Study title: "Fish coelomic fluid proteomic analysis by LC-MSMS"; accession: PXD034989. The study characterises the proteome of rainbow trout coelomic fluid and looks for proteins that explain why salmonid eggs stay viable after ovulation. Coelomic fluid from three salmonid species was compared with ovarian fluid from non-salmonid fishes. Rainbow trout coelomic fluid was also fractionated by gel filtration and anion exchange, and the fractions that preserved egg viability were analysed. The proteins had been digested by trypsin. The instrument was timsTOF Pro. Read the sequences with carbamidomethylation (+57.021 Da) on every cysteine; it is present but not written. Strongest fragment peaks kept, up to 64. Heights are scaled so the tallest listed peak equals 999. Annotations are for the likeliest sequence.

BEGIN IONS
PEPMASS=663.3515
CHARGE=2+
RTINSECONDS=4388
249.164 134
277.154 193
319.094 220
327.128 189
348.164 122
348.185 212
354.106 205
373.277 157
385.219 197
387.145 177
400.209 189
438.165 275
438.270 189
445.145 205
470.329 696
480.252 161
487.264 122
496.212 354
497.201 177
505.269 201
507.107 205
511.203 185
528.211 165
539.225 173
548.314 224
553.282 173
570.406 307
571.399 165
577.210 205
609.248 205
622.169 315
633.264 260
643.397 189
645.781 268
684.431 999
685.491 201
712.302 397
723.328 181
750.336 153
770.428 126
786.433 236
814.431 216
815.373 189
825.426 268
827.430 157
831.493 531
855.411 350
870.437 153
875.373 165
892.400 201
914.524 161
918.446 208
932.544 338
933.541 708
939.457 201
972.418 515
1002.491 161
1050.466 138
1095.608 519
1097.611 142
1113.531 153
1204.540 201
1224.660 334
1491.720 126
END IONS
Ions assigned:
- y3 +IIK, 373.277
- y4 +P, 470.329
- y6 +DV, 684.431
- y7 +F, 831.493
- y8 +T, 932.544
- y9 +Y, 1095.608
- y9 2+, 548.314
- y10 +E, 1224.660
- y8-H2O, 914.524
Candidates:
  TEYTFDVPIIK (confidence 99%)
Mods: none
Formula: C63H96N12O19
Precursor error: -2.3 ppm
Explained intensity: 25%
Bonds covered: 7 of 10
Order not shown by the fragments: D6-V7, I9-K11